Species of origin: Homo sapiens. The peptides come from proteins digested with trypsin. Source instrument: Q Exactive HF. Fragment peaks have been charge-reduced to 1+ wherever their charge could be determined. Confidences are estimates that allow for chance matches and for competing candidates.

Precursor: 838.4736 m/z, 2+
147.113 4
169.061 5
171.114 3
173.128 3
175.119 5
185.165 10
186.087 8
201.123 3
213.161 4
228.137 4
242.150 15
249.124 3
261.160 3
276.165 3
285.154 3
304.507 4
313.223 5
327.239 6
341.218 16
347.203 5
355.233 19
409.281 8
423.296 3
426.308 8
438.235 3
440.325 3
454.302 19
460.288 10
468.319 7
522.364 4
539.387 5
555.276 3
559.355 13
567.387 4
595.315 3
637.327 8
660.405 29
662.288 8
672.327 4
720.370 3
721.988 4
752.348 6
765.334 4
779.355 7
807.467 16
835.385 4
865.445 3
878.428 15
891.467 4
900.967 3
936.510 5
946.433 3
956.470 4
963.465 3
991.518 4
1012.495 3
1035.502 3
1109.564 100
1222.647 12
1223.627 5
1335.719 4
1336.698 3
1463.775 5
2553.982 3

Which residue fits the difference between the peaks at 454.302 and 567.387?
Spacing 113.085 -> leucine or isoleucine (L/I), residue mass 113.084.

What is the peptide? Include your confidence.
VLGALLPFLDAQYQK
Chance of being right: 0.99

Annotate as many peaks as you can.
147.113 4 y1
169.061 5 ?
171.114 3 int. LG
173.128 3 ?
175.119 5 ?
185.165 10 a2
186.087 8 ?
201.123 3 ?
213.161 4 b2
228.137 4 ?
242.150 15 int. LGA
249.124 3 ?
261.160 3 int. FL
276.165 3 ?
285.154 3 ?
304.507 4 ?
313.223 5 a4
327.239 6 ?
341.218 16 b4
347.203 5 ?
355.233 19 int. LGAL
409.281 8 ?
423.296 3 ?
426.308 8 a5
438.235 3 y3
440.325 3 ?
454.302 19 b5
460.288 10 ?
468.319 7 ?
522.364 4 ?
539.387 5 ?
555.276 3 y9^2
559.355 13 ?
567.387 4 b6
595.315 3 ?
637.327 8 y5
660.405 29 ?
662.288 8 ?
672.327 4 ?
720.370 3 ?
721.988 4 ?
752.348 6 y6
765.334 4 ?
779.355 7 ?
807.467 16 ?
835.385 4 ?
865.445 3 y7
878.428 15 ?
891.467 4 ?
900.967 3 ?
936.510 5 ?
946.433 3 ?
956.470 4 ?
963.465 3 ?
991.518 4 ?
1012.495 3 y8
1035.502 3 ?
1109.564 100 y9
1222.647 12 y10
1223.627 5 ?
1335.719 4 y11
1336.698 3 ?
1463.775 5 y13
2553.982 3 ?

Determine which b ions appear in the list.
b2, b4, b5 and b6.

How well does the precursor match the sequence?
From the calculated m/z, 838.4745, an error of -1.1 ppm follows.

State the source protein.
E3 ubiquitin-protein ligase RNF213 (RNF213, Q63HN8), residues 2035 to 2049.